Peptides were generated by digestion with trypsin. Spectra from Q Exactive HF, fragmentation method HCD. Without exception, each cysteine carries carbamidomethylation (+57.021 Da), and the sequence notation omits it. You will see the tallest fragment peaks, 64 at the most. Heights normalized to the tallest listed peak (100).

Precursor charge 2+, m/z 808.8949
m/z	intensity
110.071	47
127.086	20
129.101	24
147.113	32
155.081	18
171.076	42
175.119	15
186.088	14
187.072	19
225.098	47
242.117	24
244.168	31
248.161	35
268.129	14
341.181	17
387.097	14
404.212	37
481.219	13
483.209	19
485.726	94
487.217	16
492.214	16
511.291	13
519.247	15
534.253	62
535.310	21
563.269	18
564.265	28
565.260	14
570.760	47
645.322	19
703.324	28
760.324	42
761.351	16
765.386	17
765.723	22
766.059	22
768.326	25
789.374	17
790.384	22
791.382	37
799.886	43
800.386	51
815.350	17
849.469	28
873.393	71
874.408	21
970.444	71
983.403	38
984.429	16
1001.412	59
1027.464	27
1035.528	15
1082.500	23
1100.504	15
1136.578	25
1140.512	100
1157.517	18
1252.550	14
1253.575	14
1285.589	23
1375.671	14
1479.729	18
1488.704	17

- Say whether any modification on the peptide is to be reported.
  Modifications to report: none.

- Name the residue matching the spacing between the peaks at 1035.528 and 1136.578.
  Between the peaks lies a gap of 101.050, matching threonine (T), for which the residue mass is 101.048.

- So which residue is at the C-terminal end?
  Residue: lysine (K).

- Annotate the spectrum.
  imm. H (110.071); y1-18 (129.101); y1 (147.113); b2 (225.098); y2 (248.161); b4 (481.219); b10-18(2+) (483.209); b10(2+) (492.214); y5 (535.310); b7 (768.326); parent-18(2+) (799.886); parent-17(2+) (800.386); y9 (849.469); y11 (1035.528); b11 (1082.500); y12 (1136.578); b13-18 (1252.550); y14-17 (1375.671); y15 (1479.729)

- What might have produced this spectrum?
  HSQQTADGSAVSTVTK (0.99)

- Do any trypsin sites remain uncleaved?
  Missed cleavages: none.